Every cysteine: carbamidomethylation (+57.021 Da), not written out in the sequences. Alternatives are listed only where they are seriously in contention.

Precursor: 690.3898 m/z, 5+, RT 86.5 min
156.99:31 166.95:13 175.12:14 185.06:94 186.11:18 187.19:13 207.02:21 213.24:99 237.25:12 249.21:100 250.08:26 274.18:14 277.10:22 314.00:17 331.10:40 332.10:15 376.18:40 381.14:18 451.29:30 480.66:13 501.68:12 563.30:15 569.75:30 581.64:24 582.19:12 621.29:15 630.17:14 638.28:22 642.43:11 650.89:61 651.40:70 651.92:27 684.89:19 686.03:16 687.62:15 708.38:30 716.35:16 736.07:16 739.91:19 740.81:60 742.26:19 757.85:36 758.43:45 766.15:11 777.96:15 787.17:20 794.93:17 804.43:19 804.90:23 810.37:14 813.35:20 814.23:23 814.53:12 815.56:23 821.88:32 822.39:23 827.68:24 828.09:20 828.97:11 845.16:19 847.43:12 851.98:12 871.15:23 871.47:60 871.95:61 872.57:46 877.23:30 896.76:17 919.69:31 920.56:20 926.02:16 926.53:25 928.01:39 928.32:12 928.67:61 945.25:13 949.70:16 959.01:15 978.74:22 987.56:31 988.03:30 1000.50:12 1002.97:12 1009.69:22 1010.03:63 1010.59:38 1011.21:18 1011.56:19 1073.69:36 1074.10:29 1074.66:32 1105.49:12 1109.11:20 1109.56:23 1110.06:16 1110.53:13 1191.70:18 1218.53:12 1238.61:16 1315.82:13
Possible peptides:
1. VLYLPSFFTYAKYIVQVDGKIGLFRGLSPR (0.99)
Mods: none
Calculated monoisotopic mass: 3446.9119 Da
Explained intensity: 25%
Protein: Mitochondrial carrier homolog 1 (MTCH1, Q9NZJ7)
Order not fixed by the main ion series: V1-L2, P5-Y10, Q16-D18, G19-P29
Marked peaks: {"156.99": "y1-H2O", "175.12": "y1", "185.06": "a2", "213.24": "b2", "376.18": "b3", "650.89": "y12++", "716.35": "y19+++ or b12++", "821.88": "y15++", "871.95": "y16++", "928.01": "y17++", "987.56": "y26+++", "1010.03": "y18++", "1073.69": "y19++", "1109.11": "y20++"}

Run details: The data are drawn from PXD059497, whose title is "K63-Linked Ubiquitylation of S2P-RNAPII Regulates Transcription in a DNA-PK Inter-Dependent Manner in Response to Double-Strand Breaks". Taxonomy: Homo sapiens. The study examines which proteins interact with serine-2-phosphorylated RNA polymerase II (Polr2a) after DNA double-strand breaks. U2OS cells were left untreated or treated with neocarzinostatin for 30 minutes or 2 hours. Lysates were immunoprecipitated with an anti-S2P-RNAPII antibody or control IgG and analysed by label-free quantitation. Sample conditions: strain: U2OS; material: cell lysate immunoprecipitate; treatment: neocarzinostatin; time: 2 h; antibody: S2P-RNAPII; extract: immunoprecipitation, on-bead digestion. Proteins were subjected to digestion with trypsin. Instrument: Orbitrap Fusion Lumos; fragmentation: HCD. Fragment m/z values are accurate only to about 0.5.